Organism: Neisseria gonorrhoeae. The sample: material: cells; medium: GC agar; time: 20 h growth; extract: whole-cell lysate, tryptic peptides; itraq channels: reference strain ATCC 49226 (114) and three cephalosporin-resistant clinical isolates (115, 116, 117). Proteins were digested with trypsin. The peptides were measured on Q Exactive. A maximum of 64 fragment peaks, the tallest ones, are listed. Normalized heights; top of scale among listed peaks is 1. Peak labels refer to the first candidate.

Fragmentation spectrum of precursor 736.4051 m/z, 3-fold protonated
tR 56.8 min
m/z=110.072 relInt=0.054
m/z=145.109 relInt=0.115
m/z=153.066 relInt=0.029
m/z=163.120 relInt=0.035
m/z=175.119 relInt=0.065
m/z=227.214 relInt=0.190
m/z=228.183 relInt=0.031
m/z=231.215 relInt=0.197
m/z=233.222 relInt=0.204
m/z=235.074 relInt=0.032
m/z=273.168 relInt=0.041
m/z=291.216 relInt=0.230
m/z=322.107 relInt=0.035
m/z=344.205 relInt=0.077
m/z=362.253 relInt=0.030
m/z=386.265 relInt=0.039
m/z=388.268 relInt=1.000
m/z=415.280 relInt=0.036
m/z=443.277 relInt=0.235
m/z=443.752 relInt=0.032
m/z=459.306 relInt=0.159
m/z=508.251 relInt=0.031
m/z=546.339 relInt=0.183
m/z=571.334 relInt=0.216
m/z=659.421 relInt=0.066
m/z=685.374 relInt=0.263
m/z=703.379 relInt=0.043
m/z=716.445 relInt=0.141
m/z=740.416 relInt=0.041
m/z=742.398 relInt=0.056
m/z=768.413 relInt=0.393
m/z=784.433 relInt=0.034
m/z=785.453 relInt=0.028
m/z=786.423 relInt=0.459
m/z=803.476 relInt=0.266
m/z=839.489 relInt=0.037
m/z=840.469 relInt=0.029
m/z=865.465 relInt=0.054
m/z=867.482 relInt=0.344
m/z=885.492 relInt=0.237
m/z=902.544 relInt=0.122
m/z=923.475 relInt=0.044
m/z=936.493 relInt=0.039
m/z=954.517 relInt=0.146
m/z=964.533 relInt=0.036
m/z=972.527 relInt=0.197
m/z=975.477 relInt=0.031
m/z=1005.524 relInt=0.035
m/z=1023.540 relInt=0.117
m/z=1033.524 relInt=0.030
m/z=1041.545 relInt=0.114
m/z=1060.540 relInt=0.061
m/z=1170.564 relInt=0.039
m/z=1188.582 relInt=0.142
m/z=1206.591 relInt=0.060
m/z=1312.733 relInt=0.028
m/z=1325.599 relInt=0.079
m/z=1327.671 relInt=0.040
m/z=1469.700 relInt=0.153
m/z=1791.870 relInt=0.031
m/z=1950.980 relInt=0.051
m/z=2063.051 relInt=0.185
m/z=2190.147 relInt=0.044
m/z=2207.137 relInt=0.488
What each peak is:
mz,ion
291.216,y1 +K(itraq4)
388.268,y2 +P
459.306,y3 +A
546.339,y4 +S
659.421,y5 +L
716.445,y6 +G
803.476,y7 +S
902.544,y8 +V
273.168,b1 +(itraq4)-Q
344.205,b2 +A
443.277,b3 +V
571.334,b4 +Q
685.374,b5 +N
786.423,b6 +T
885.492,b7 +V
972.527,b8 +S
1206.591,b10 +SM(ox)
768.413,b6-H2O
867.482,b7-H2O
954.517,b8-H2O
1041.545,b9-H2O
1188.582,b10-H2O
415.280,a3
235.074,internal SM(ox)
322.107,internal SSM(ox)
145.109,cleaved tag
Leading candidate: (itraq4)-QAVQNTVSSM(ox)VVSGLSAPK(itraq4)
How sure: secure, 99%
Error: +2.9 ppm | Matched intensity: 66% | Bonds covered: 17 of 18 | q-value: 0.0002 | Order not fixed by the main ion series: S9-M10